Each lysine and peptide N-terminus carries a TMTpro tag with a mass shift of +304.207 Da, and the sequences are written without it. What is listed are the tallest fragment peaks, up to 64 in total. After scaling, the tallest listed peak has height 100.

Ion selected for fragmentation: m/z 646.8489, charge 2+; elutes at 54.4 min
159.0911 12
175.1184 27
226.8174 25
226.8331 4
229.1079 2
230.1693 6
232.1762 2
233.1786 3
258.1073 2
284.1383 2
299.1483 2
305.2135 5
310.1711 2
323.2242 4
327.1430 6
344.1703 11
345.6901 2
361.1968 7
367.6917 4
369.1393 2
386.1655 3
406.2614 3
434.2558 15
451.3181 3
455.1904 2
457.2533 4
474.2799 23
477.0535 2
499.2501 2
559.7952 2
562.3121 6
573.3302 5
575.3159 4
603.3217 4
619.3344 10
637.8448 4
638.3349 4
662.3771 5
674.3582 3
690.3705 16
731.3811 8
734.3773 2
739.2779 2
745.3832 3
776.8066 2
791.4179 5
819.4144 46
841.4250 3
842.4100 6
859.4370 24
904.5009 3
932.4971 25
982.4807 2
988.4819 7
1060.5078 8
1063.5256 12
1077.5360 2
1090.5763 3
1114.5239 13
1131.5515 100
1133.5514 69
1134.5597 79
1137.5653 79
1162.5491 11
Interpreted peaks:
W immonium	159.0911
y1	175.1184
int(GAE)	258.1073
tag ion	305.2135
y2-NH3	344.1703
y2	361.1968
int(QGAE)	386.1655
a1	406.2614
b1	434.2558
y3-NH3	457.2533
y3	474.2799
b2	562.3121
y4	603.3217
b3	619.3344
parent-H2O++	637.8448
parent-NH3++	638.3349
a4	662.3771
y5	674.3582
b4	690.3705
y6	731.3811
a5	791.4179
b5	819.4144
y7-H2O	841.4250
y7-NH3	842.4100
y7	859.4370
a6	904.5009
b6	932.4971
Candidate: EQGAELWR [confident, 99%]
Mods: only the fixed ones; Error: -1.0 ppm; Intensity explained: 37%; Bonds covered: 7 of 7; Measured neutral mass: 1291.683 Da

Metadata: The peptides come from proteins digested with trypsin. Instrument | Orbitrap Fusion Lumos.